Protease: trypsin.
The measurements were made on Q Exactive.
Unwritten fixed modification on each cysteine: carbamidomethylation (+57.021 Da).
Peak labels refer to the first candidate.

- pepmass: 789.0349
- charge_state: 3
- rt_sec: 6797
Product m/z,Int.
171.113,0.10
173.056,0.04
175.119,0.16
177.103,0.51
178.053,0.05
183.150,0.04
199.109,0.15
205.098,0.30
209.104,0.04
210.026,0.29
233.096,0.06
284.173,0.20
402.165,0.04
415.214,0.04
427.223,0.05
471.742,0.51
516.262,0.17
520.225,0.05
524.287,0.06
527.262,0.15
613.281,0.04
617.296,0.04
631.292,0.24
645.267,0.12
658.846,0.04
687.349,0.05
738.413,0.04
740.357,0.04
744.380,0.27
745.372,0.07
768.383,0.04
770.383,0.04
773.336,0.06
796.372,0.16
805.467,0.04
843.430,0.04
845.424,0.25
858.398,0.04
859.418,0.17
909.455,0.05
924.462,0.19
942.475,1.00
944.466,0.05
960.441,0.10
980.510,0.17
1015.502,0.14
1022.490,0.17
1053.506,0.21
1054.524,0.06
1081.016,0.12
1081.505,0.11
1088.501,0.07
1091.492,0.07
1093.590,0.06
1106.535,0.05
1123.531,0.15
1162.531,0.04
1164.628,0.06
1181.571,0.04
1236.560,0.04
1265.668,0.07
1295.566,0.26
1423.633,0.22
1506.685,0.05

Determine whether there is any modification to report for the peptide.
None to report.

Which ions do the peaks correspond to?
- 284.173: y2 +HK
- 415.214: y3 +M
- 516.262: y4 +T
- 631.292: y5 +D
- 744.380: y6 +L
- 845.424: y7 +T
- 942.475: y8 +P
- 471.742: y8^2
- 1506.685: y13
- 1015.502: y18^2
- 1081.016: y19^2 +M
- 205.098: b2 +GF
- 859.418: b8
- 1022.490: b9 +Y
- 1123.531: b10 +T
- 1295.566: b12 +GD
- 1423.633: b13 +Q
- 613.281: y5-18
- 924.462: y8-18
- 1053.506: y9-17
- 527.262: y9-17^2
- 520.225: b5-18
- 770.383: b7-18
- 1162.531: b11-18
- 177.103: a2
- 171.113: internal-PT-28
- 173.056: internal-GD
- 199.109: internal-PT
- 209.104: internal-HA
- 233.096: internal-MT
- 402.165: internal-TGDQ
- 427.223: internal-PTLD

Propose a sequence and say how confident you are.
#1 GFMTTIHAYTGDQPTLDTMHK	99%

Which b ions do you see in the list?
b2, b8, b9, b10, b12 and b13.

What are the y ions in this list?
y2, y3, y4, y5, y6, y7, y8, y13, y18 and y19.

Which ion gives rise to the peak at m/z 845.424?
The peak at m/z 845.424 belongs to y7, i.e. the last 7 residues (TLDTMHK), charge 1+.

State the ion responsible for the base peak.
The peak at m/z 942.475 is y8: the last 8 residues (PTLDTMHK), charge 1+.